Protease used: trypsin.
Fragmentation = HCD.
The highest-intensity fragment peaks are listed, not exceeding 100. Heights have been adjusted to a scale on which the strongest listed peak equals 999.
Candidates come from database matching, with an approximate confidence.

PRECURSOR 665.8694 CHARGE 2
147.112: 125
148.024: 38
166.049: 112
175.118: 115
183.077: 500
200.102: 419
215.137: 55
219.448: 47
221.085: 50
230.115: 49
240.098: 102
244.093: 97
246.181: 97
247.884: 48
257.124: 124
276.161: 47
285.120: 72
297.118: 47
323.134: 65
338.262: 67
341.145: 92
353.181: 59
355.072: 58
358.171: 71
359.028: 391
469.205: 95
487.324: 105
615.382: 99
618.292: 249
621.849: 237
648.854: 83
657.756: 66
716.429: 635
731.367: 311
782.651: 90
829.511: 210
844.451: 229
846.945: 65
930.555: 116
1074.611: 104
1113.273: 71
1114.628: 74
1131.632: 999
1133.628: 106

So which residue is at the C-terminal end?
Lysine, i.e. K.

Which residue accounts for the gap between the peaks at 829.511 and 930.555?
Gap 101.044: threonine (T), residue mass 101.048.

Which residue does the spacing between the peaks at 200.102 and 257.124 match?
Difference 57.022, in line with glycine (G) (residue mass 57.021).

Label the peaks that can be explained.
- y1 +K, 147.11
- y2 +V, 246.18
- y4 +QL, 487.32
- y5 +Q, 615.38
- y6 +T, 716.43
- y7 +I, 829.51
- y8 +T, 930.56
- y10 +GS, 1074.61
- y11 +G, 1131.63
- b2 +AQ, 200.10
- b3 +G, 257.12
- b2-NH3, 183.08
- b3-NH3, 240.10
- b4-NH3, 297.12
- int TI, 215.14
- int TQ, 230.12
- int TQQ, 358.17

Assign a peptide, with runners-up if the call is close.
1. AQGGSTITQQLVK 0.99